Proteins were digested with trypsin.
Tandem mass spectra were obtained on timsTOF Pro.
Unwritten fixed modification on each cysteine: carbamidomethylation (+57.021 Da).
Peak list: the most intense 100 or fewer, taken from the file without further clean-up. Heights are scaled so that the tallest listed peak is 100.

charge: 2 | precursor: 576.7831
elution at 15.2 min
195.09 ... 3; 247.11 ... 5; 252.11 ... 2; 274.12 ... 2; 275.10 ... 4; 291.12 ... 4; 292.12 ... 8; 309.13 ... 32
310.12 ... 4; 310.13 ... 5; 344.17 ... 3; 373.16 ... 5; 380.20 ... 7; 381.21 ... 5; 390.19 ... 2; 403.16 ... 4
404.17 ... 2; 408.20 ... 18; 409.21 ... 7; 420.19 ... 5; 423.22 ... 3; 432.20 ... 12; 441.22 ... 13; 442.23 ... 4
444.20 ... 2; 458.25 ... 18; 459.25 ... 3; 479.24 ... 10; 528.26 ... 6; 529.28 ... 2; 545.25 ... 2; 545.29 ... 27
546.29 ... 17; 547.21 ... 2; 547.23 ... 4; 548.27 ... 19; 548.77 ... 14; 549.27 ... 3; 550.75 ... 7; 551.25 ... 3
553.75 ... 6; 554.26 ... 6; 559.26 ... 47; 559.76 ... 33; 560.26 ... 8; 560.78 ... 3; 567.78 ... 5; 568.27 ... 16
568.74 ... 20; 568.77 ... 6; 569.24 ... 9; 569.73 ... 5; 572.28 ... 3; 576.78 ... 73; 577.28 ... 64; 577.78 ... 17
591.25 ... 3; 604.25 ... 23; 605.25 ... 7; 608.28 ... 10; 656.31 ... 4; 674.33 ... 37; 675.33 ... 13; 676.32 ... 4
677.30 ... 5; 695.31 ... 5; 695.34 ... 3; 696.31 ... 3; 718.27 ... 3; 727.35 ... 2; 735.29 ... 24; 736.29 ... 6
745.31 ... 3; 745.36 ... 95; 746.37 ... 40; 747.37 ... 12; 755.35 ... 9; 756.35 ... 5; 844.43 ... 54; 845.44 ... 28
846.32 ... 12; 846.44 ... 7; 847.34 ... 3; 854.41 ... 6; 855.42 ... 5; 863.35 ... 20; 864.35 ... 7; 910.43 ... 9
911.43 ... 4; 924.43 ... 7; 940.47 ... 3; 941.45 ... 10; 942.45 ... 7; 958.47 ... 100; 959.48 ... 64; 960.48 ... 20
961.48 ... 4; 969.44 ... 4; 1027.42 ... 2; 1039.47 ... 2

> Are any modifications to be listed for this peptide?
Negative.

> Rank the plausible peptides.
1. GHNVAESPWR (high, 99%)

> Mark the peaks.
[(195.09, "b2"), (252.11, "int(HN)"), (291.12, "b3-H2O"), (309.13, "b3"), (310.13, "b3 13C"), (344.17, "y2-NH3"), (380.20, "a4"), (390.19, "b4-H2O"), (408.20, "b4"), (409.21, "b4 13C"), (441.22, "y3-NH3"), (442.23, "y3-NH3 13C"), (458.25, "y3"), (459.25, "y3 13C"), (479.24, "b5"), (528.26, "y4-NH3"), (545.29, "y4"), (546.29, "y4 13C"), (548.27, "y9 2+"), (548.77, "y9 2+ 13C"), (549.27, "y9 2+ 13C2"), (567.78, "precursor-H2O 2+"), (568.27, "precursor-NH3 2+"), (568.77, "precursor-NH3 2+ 13C"), (576.78, "precursor 2+"), (577.28, "precursor 2+ 13C"), (577.78, "precursor 2+ 13C2"), (591.25, "b6-NH3"), (608.28, "b6"), (656.31, "y5-H2O"), (674.33, "y5"), (675.33, "y5 13C"), (677.30, "b7-H2O"), (695.31, "b7"), (696.31, "b7 13C"), (727.35, "y6-H2O"), (745.36, "y6"), (746.37, "y6 13C"), (747.37, "y6 13C2"), (844.43, "y7"), (845.44, "y7 13C"), (846.44, "y7 13C2"), (940.47, "y8-H2O"), (941.45, "y8-NH3"), (942.45, "y8-NH3 13C"), (958.47, "y8"), (959.48, "y8 13C"), (960.48, "y8 13C2"), (961.48, "y8 13C3")]
Likely co-fragmented peptide: QYQMGDCPR/2 at m/z 577.74, with b3 420.19, y3 432.20, y4 547.23, y5 604.25, y6 735.29, y7 863.35